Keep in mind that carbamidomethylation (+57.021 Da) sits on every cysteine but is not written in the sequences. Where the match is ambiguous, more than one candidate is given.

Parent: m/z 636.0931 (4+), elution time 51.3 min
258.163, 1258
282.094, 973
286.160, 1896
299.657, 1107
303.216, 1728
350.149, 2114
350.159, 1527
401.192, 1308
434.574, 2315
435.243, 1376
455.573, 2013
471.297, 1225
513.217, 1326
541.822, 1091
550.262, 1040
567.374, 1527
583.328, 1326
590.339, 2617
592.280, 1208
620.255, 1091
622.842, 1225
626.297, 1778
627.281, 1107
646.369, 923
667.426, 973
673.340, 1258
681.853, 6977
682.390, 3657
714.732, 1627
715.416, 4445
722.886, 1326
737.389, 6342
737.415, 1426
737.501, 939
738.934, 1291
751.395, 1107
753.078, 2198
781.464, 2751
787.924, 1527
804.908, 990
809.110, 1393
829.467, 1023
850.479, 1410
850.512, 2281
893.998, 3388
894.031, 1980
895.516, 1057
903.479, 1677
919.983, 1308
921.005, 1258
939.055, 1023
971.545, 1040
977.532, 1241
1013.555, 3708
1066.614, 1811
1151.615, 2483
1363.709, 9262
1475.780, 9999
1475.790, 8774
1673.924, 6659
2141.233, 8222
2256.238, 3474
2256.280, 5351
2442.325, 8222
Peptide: VWDPEKIVVIPDHYIFTADKR
Estimated confidence: secure, 99%
Close rivals: n/a
Mods: none; Calculated monoisotopic mass: 2540.3427 Da; Precursor error: +0.2 ppm; Explained intensity: 48%; Measured neutral mass: 2540.343 Da; Order taken from the database: P4-E5, P11-H13, F16-D19, K20-R21
Identified fragments:
258.163  a2
286.160  b2
303.216  y2
350.149  int. PDH
401.192  b3
513.217  int. PDHY
590.339  b10 2+
626.297  int. PDHYI
627.281  b5
673.340  y11-NH3 2+
681.853  y11 2+
737.389  y6
787.924  y13 2+
850.479  y7
893.998  y15 2+
1013.555  y8
1066.614  b9
1475.780  y12
1673.924  y14
2141.233  y18
2256.238  y19
2442.325  y20

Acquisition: Sample: Arabidopsis thaliana. Experimental condition: material: seedlings; time: 10 days; extract: anti-GFP immunoprecipitation. The protease here was trypsin. The measurements used timsTOF Pro as the mass spectrometer and CID for fragmentation.